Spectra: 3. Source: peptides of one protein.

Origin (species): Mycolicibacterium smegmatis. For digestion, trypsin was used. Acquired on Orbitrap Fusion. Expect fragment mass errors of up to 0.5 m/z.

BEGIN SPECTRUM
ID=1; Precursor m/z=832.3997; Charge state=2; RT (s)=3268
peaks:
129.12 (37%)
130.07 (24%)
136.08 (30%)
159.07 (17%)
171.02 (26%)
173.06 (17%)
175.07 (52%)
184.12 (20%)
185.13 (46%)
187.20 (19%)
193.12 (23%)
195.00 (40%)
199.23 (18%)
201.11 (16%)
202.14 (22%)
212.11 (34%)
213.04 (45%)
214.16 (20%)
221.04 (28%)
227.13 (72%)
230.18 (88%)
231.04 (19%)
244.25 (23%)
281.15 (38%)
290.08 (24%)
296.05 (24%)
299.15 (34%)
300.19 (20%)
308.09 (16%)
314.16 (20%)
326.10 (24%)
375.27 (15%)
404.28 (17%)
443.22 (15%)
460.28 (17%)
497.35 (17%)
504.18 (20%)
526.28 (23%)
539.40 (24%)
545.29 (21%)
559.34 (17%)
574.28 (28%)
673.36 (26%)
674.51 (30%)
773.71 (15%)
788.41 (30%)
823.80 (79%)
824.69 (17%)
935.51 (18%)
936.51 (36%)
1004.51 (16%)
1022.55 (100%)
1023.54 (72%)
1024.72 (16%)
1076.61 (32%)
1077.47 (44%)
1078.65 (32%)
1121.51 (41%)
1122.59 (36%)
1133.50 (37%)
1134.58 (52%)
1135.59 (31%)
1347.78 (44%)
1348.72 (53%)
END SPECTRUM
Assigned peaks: 175.07 [y1+ +R]; 460.28 [y4+ +PTS]; 574.28 [y5+ +N]; 673.36 [y6+ +V]; 788.41 [y7+ +D]; 935.51 [y8+ +F]; 1022.55 [y9+ +S]; 1121.51 [y10+ +V]; 1347.78 [y12+ +PE]; 674.51 [y12++]; 230.18 [b2+ +QT]; 244.25 [y2-H2O+]; 443.22 [y4-NH3+]; 1004.51 [y9-H2O+]; 212.11 [b2-H2O+]; 213.04 [b2-NH3+]; 299.15 [b3-H2O+]; 526.28 [b5-NH3+]; 202.14 [a2+]; 823.80 [p-H2O++]; 1023.54 [y9+ M+1]; 1122.59 [y10+ M+1]
Hits:
  QTSPEVSFDVNPTSR 0.99

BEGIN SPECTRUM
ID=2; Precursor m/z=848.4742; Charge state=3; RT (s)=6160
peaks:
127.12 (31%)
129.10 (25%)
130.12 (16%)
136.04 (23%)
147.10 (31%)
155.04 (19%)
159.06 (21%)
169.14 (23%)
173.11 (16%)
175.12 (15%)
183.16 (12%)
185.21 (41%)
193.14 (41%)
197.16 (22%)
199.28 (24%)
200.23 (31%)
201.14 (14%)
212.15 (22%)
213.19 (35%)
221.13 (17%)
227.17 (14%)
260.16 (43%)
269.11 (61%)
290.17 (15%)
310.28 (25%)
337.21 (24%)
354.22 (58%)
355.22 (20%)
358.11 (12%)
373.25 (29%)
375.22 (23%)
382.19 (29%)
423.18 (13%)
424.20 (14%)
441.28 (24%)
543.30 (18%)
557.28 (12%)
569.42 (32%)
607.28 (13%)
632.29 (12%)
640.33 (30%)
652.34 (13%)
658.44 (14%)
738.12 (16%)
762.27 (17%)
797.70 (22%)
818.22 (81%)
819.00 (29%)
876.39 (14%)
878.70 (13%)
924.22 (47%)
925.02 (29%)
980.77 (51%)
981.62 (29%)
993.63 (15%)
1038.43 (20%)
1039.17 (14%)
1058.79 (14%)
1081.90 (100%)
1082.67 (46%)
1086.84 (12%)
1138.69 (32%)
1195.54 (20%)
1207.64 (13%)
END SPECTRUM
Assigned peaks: 147.10 [y1+ +K]; 260.16 [y2+ +L]; 373.25 [y3+ +L]; 569.42 [y5+ +PV]; 640.33 [y6+ +A]; 818.22 [y15++]; 924.22 [y17++ +PD]; 980.77 [y18++ +L]; 1038.43 [y19++ +D]; 1081.90 [y20++ +S]; 1195.54 [y22++ +NI]; 155.04 [b2+ +GP]; 269.11 [b3+ +N]; 382.19 [b4+ +I]; 129.10 [y1-H2O+]; 127.12 [a2+]; 354.22 [a4+]
Hits:
  GPNISDLPDLRPLGDTIEAPVLLK 0.99

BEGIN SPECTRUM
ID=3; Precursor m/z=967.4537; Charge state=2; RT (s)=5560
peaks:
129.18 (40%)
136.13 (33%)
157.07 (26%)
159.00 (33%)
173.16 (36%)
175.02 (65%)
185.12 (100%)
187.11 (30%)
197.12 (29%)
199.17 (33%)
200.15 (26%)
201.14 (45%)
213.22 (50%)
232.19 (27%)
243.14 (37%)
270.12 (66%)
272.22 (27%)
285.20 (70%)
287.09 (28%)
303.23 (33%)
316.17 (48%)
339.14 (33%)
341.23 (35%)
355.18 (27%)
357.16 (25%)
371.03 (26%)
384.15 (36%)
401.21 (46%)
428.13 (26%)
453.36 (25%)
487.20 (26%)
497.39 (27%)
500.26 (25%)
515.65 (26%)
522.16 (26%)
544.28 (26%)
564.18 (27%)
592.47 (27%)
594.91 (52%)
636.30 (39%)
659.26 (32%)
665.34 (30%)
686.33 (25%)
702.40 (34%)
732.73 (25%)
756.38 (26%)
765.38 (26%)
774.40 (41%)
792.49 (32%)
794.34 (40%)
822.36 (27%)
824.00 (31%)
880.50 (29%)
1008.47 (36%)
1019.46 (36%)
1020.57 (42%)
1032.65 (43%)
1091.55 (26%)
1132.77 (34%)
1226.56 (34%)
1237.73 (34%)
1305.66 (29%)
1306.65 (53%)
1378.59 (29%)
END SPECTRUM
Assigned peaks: 175.02 [y1+ +R]; 401.21 [y3+ +PE]; 564.18 [y4+ +Y]; 665.34 [y5+ +T]; 794.34 [y6+ +E]; 1008.47 [y8+ +VD]; 1237.73 [y10+ +TQ]; 185.12 [b2+ +LA]; 316.17 [b3+ +M]; 287.09 [y2-NH3+]; 157.07 [y1-H2O+ or a2+]; 136.13 [imm Y]
Hits:
  LAMFSFTQVDETYPER 0.99

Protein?
Aconitate hydratase (MSMEI_1081, I7G321).

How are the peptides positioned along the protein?
QTSPEVSFDVNPTSR (316-330), GPNISDLPDLRPLGDTIEAPVLLK (456-479), LAMFSFTQVDETYPER (506-521).

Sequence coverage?
Coverage by residue: 55 of 654 (8%).